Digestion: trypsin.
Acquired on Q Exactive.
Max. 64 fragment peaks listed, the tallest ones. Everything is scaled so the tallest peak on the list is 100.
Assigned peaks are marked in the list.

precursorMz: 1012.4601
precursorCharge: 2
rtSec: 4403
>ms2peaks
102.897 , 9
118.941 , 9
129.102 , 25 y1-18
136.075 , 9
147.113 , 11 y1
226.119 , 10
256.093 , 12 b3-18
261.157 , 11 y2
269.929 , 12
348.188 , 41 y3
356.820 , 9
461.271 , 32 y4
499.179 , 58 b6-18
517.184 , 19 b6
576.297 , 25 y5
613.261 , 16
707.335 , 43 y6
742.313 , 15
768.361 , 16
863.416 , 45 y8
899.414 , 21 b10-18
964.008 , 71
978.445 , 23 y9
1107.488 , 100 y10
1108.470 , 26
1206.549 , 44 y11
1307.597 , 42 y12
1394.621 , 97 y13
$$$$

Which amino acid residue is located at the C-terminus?
Lysine, written K.

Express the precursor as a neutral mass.
A neutral mass of 2022.906 Da follows from (m/z − 1.00728) × 2.

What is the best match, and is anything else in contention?
1) GTDGGELSTVEDGVMDISNK | 0.99

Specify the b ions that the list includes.
b6.

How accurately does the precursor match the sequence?
m/z (calc) = 1012.4599; error = +0.2 ppm.

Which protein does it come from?
arginine kinase (Argk3, Q9VF23), residues 403 to 422.